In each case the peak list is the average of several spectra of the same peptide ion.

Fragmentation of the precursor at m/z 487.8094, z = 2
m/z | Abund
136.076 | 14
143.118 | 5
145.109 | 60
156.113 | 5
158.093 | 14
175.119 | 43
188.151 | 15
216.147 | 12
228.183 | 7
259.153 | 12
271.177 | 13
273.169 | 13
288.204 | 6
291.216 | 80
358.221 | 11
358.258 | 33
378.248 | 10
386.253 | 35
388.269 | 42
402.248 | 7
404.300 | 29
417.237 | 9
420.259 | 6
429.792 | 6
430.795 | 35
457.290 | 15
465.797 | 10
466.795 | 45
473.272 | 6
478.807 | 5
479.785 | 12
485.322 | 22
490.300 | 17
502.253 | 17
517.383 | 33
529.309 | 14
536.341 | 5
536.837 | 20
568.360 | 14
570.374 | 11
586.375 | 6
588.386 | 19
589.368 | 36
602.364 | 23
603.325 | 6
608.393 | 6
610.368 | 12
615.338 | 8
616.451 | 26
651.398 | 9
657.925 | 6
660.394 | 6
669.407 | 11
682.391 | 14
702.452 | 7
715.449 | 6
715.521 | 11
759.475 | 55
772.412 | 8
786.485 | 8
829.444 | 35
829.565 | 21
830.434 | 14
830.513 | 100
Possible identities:
1) (itraq4)-AGIVTTLR: 99%
Modified residues: an iTRAQ 4-plex tag on the N-terminus
Chemical formula: C40[13C]3H79N12[15N]O12
Theoretical neutral mass: 973.6042 Da
Annotated peaks: [(145.109, "whole tag"), (158.093, "y1-NH3"), (175.119, "y1"), (188.151, "a1"), (216.147, "b1"), (271.177, "y2-NH3"), (273.169, "b2"), (288.204, "y2"), (358.258, "a3"), (386.253, "b3"), (473.272, "y4-NH3"), (478.807, "prec-H2O^2"), (485.322, "b4"), (490.300, "y4"), (568.360, "b5-H2O"), (586.375, "b5"), (589.368, "y5"), (669.407, "b6-H2O"), (702.452, "y6"), (759.475, "y7")]

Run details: Organism(s): Plasmodium falciparum. Acquired with HCD fragmentation.